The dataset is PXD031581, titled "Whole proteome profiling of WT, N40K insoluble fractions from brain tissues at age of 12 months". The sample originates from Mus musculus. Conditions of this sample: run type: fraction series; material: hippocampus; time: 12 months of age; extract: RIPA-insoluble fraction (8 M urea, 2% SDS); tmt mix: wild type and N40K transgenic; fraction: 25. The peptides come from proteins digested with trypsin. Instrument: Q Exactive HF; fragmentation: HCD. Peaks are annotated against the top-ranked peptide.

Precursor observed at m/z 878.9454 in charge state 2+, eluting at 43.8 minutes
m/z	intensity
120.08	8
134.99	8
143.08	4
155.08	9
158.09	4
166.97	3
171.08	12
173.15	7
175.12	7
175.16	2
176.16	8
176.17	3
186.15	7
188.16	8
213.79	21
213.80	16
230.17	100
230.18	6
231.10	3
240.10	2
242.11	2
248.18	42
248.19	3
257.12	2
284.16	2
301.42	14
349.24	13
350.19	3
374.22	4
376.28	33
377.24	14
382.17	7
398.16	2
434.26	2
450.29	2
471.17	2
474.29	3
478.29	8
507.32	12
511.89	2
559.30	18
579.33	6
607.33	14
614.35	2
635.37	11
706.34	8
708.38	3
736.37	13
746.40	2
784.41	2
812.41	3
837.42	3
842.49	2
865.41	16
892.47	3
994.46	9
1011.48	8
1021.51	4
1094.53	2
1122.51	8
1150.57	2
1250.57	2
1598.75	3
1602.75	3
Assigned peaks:
120.08	Imm-F
230.17	cleaved tag
349.24	a1
376.28	y1
377.24	b1
450.29	a2
478.29	b2
507.32	y2
579.33	a3
607.33	b3
635.37	y3
708.38	a4
736.37	b4
746.40	y4-NH3
837.42	a5
865.41	b5
892.47	y5
994.46	b6
1021.51	y6
1094.53	a7
1122.51	b7
1150.57	y7
1250.57	b8
First choice: [TMT6plex]-FTEEEEQQMK[TMT6plex]
Confidence: near certain, 99%
Also possible: none close
Elemental formula: C70[13C]8H123N15[15N]2O26S
Theoretical neutral mass: 1755.8755 Da
Mass error: +0.4 ppm
Matched intensity: 52%
Cleavages seen: 9 of 9
From protein: Proline dehydrogenase 1, mitochondrial (Prodh, Q9WU79)
Location: 347-356
Protein's organism: Mus musculus